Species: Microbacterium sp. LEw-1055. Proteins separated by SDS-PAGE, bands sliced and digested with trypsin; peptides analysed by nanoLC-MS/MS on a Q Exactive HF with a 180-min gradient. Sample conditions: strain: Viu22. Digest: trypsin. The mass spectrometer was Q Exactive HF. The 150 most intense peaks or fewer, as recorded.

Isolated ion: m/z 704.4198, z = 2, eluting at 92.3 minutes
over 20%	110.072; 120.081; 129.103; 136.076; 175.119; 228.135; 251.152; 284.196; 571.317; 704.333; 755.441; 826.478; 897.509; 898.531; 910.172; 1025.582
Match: LGLVQAALAPEIGR 0.99
Modifications: none | Share of listed intensity explained: 65% | Bond coverage: 7 of 13 | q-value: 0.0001 | Precursor neutral mass: 1406.825 Da
Assigned peaks: y1 = 175.119, y5 = 571.317, y7 = 755.441, y8 = 826.478, y9 = 897.509, y10 = 1025.582, b3 = 284.196, int VQ = 228.135